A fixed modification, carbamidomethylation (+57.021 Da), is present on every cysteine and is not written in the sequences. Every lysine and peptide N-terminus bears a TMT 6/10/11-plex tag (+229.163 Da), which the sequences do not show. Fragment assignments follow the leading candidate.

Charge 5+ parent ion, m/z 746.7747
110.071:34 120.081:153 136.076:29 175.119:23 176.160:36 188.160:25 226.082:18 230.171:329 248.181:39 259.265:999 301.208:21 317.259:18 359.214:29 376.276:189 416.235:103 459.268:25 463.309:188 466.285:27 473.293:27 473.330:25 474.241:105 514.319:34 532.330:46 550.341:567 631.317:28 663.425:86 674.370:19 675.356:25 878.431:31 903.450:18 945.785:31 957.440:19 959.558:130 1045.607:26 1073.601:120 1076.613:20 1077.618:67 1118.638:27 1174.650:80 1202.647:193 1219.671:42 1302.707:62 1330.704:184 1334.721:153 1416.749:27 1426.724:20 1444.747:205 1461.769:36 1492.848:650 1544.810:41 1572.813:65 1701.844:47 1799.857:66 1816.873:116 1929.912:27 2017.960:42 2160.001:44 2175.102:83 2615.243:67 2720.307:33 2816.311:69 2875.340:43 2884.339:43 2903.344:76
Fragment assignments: y1 +K = 376.276, y2 +S = 463.309, y3 +S = 550.341, y4 +I = 663.425, b1 +E = 359.214, b2 +D = 474.241, b4 +QK = 959.558, b5 +N = 1073.601, b6 +E = 1202.647, b7 +Q = 1330.704, b8 +N = 1444.747, b9 +Q = 1572.813, b10 +E = 1701.844, b11 +D = 1816.873, b14 +NND = 2160.001, y3-H2O = 532.330, b8-H2O = 1426.724, b11-NH3 = 1799.857, b16-NH3 = 2615.243, b18-NH3 = 2816.311, b19-NH3 = 2903.344, a5 = 1045.607, a6 = 1174.650, a7 = 1302.707, a8 = 1416.749, a9 = 1544.810, internal DK = 473.293, internal KDSN = 674.370, internal DKDS = 675.356, imm. F = 120.081, whole tag = 230.171
Match: EDQKNEQNQEDNNDKDSNSFISSK [0.99]
Formula: C143[13C]16H253N39[15N]4O59 | Calculated monoisotopic mass: 3728.8537 Da | Matched intensity: 54% | Backbone bonds with an ion: 15 of 23 | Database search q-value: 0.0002 | Protein's organism: Bacillus subtilis | Order taken from the database: Q3-K4, N12-D14, K15-F20

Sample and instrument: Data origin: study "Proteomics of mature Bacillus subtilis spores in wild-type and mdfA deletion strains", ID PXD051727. The sample was obtained from Bacillus subtilis PY79. Experimental condition: strain: PY79; material: mature spores; extract: high pH reversed-phase peptide fraction; fraction: 2. Proteins were subjected to digestion with trypsin. These spectra were measured on Orbitrap Fusion.